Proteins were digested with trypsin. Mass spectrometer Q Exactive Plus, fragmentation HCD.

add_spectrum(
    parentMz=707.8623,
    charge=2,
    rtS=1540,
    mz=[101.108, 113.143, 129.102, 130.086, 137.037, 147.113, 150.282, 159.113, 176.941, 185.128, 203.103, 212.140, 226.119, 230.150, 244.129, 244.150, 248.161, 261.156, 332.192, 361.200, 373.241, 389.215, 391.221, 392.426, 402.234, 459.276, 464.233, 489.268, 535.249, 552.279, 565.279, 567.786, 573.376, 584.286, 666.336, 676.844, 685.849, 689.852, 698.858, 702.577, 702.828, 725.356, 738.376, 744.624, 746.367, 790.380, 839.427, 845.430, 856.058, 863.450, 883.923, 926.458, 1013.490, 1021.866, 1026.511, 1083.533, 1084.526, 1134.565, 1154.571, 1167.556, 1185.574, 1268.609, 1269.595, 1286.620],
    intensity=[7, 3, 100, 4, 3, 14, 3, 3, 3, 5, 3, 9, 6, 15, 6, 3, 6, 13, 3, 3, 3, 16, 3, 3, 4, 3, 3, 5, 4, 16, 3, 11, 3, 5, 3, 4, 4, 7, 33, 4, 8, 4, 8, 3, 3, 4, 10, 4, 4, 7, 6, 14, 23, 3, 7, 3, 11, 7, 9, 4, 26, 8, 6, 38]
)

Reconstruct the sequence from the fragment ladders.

The 2+ precursor at m/z 707.8623 corresponds to a neutral mass of 1413.710 Da.

y series, reading in from the C-terminus, initial value water plus a proton (19.018):
y1 147.113: +128.095 = K
y2 261.156: +114.043 = N
y3 332.192: +71.036 = A
y4 389.215: +57.023 = G
y5 552.279: +163.064 = Y
y? 738.376: +186.097 = maybe W, or S + V; order not shown
y? 839.427: +101.051 = T
y? 926.458: +87.031 = S
y? 1013.490: +87.032 = S
y? 1084.526: +71.036 = A
y? 1185.574: +101.048 = T
y? 1286.620: +101.046 = T
From the last y ion to the intact peptide (MH+): 128.10 = K

Starting from a proton (1.007), the b series reads from the N-terminus:
b2 230.150: +229.143 = maybe K + T; order not shown
b4 402.234: +172.084 = maybe A + T; order not shown
b5 489.268: +87.034 = S
b? 863.450: +374.182 = a gap, not read here
b? 1026.511: +163.061 = Y
b? 1083.533: +57.022 = G
b? 1154.571: +71.038 = A
b? 1268.609: +114.038 = N
Step from the last b ion to MH+ less water: 128.10 = K

From these steps alone: KTTASST{186.097}YGANK.

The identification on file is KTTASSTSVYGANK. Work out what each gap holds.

186.097 = SV (calculated 186.100)
Its calculated mass is 1413.710 Da, and the precursor gives 1413.710.

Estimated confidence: confident, 99%
Identified fragments: y1 = 147.113; y2 = 261.156; y3 = 332.192; y4 = 389.215; y5 = 552.279; y7 = 738.376; y8 = 839.427; y9 = 926.458; y10 = 1013.490; y11 = 1084.526; y12 = 1185.574; y13 = 1286.620; b2 = 230.150; b4 = 402.234; b5 = 489.268; b9 = 863.450; b10 = 1026.511; b11 = 1083.533; b12 = 1154.571; b13 = 1268.609; y1-H2O = 129.102; y1-NH3 = 130.086; y2-NH3 = 244.129; y5-NH3 = 535.249; y12-H2O = 1167.556; y12-H2O^2 = 584.286; y13-NH3 = 1269.595; b2-H2O = 212.140; b8-H2O = 746.367; b9-H2O = 845.430; a1 = 101.108; p-H2O^2 = 698.858; internal-TT = 203.103